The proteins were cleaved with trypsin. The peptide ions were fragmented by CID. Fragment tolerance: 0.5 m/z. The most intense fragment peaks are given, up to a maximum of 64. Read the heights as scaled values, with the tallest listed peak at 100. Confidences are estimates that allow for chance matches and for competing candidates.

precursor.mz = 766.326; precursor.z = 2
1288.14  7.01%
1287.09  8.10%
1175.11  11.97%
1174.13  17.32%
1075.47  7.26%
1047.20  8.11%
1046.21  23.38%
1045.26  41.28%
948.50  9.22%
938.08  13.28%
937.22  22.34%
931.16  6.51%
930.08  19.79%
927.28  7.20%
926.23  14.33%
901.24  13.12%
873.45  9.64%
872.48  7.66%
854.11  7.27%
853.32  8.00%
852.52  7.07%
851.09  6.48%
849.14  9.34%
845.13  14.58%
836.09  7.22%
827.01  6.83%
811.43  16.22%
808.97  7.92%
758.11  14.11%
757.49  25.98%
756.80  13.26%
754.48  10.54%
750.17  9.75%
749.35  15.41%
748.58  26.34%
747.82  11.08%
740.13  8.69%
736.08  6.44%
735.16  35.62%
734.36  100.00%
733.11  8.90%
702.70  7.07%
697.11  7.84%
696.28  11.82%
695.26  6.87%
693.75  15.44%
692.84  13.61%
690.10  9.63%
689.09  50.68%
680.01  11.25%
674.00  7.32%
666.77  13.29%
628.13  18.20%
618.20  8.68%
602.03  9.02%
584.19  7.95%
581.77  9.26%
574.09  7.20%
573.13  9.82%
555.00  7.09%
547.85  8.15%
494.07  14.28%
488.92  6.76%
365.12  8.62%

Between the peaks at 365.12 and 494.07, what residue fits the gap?
Observed 128.95, residue mass 129.04, matched to glutamate (E).

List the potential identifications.
M(ox)PLEDSYWESMK (prob. 99%)

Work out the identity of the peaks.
{"b6": 689.09, "y8": 1045.26, "y8 M+1": 1046.21, "y4": 494.07, "y11++": 692.84, "y5": 680.01, "b6 M+1": 690.10, "b5": 602.03, "y3": 365.12, "b5-H2O": 584.19}

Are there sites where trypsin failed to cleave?
Missed sites: 0.